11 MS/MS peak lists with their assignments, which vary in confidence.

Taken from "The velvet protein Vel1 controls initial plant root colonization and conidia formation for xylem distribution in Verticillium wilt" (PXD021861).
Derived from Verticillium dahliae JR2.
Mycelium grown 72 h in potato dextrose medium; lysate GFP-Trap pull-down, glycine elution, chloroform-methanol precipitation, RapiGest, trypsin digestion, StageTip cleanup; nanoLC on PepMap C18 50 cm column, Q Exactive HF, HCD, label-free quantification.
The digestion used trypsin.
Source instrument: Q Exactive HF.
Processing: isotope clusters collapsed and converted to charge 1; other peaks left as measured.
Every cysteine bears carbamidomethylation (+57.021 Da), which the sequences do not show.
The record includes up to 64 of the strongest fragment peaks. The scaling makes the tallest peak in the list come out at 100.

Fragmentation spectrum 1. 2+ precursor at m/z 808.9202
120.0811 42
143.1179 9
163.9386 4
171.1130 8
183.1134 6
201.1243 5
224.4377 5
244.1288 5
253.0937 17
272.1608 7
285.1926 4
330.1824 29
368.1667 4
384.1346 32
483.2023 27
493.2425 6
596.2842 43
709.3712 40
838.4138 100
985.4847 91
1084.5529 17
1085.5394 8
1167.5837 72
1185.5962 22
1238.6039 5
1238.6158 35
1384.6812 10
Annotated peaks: none
Top hit: unidentified

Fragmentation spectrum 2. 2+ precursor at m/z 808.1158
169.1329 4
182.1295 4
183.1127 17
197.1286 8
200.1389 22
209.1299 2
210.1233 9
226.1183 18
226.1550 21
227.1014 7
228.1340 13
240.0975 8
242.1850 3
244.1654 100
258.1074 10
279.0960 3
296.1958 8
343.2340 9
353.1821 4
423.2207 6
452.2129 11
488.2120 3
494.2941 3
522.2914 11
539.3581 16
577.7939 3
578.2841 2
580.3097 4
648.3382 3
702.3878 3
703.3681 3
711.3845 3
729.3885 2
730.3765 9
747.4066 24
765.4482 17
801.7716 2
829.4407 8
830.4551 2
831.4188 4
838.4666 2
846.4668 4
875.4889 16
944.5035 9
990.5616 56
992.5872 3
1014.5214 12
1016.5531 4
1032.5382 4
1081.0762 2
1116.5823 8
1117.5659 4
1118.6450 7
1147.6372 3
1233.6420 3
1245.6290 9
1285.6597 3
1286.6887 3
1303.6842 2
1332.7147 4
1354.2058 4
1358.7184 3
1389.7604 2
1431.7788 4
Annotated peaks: none
Top hit: none found

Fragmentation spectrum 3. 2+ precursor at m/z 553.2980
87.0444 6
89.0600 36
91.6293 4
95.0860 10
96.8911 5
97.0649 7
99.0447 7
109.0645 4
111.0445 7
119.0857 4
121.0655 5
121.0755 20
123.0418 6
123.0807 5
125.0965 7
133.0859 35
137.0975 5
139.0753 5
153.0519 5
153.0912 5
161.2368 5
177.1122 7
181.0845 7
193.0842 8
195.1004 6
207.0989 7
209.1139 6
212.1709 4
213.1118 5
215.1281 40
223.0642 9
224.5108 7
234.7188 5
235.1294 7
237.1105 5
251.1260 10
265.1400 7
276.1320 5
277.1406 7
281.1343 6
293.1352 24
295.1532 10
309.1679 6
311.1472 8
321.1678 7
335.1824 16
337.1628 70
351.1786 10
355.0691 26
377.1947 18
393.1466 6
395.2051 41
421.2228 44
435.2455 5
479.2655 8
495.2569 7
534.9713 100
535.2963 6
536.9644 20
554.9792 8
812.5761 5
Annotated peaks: none
Top hit: not identified

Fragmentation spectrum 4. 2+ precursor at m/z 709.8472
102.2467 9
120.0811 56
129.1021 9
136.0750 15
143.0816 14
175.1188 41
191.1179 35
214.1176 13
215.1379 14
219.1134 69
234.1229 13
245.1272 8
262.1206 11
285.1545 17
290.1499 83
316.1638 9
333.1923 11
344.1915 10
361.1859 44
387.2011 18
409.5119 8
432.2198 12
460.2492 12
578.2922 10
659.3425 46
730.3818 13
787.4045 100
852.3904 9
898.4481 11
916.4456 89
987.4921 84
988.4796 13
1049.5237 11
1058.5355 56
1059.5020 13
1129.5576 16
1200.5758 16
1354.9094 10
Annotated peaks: none
Top hit: no reliable match

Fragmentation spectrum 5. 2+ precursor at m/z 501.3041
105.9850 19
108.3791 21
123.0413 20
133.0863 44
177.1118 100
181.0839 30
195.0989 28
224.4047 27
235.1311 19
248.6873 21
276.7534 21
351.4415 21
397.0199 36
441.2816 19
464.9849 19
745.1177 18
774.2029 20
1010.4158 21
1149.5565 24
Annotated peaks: none
Top hit: no peptide assigned

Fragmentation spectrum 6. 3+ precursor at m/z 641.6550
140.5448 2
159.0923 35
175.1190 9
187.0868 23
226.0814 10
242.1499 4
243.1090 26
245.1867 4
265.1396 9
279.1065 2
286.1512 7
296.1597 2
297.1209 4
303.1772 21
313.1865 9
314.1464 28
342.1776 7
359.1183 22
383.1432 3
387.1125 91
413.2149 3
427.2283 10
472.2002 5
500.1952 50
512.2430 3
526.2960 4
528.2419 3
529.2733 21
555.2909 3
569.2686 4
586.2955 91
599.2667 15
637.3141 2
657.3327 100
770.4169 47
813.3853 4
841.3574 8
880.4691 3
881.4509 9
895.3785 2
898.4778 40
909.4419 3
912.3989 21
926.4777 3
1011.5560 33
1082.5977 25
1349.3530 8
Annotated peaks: none
Top hit: no confident match

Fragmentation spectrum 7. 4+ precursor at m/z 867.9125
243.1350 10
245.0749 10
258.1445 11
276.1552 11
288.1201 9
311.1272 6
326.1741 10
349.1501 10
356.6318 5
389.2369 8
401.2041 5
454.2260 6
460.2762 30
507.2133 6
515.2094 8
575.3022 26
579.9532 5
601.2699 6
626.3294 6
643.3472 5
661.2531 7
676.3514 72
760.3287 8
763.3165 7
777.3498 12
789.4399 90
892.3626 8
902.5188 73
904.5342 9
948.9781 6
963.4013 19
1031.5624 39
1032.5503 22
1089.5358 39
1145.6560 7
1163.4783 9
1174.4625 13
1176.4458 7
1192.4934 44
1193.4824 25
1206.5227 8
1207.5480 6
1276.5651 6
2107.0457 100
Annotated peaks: none
Top hit: not identified

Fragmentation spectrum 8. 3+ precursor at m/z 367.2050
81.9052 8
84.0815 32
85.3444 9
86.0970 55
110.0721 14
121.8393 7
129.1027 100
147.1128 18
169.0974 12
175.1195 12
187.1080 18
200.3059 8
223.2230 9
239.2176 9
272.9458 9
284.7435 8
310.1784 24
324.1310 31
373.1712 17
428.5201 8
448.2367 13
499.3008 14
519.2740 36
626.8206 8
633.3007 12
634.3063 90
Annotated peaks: none
Top hit: none found

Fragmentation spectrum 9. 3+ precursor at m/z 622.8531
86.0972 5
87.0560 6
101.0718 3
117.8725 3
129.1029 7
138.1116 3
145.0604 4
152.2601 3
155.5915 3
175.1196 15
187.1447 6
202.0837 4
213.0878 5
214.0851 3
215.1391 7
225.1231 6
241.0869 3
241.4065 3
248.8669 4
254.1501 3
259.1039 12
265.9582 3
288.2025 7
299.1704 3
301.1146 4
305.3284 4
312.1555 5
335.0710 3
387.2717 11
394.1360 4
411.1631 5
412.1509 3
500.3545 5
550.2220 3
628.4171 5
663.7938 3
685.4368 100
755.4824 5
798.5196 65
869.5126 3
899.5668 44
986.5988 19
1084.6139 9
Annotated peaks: none
Top hit: unassigned

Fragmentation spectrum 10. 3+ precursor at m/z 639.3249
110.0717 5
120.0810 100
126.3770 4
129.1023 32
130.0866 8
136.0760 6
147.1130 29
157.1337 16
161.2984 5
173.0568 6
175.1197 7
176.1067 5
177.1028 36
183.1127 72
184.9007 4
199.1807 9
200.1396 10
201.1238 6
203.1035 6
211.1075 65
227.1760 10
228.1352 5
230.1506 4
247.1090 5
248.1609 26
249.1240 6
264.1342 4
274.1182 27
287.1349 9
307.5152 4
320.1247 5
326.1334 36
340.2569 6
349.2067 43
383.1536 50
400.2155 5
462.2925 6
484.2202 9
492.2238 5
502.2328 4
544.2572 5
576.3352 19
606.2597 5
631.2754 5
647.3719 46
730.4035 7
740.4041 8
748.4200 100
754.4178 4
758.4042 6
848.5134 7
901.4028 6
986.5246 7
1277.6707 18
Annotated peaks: none
Top hit: no confident match

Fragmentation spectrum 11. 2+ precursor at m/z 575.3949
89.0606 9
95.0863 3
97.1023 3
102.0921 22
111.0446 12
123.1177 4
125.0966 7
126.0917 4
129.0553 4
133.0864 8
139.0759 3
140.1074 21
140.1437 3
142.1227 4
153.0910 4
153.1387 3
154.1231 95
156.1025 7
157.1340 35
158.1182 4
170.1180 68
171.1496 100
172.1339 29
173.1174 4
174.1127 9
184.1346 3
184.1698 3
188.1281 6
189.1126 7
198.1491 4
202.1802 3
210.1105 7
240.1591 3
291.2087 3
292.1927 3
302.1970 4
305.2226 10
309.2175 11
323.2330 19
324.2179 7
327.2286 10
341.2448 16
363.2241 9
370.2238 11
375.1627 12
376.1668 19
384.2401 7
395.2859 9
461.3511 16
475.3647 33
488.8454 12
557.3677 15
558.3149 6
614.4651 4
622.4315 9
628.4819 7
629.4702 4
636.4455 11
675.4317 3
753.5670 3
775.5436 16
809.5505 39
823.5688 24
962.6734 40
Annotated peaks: none
Top hit: unidentified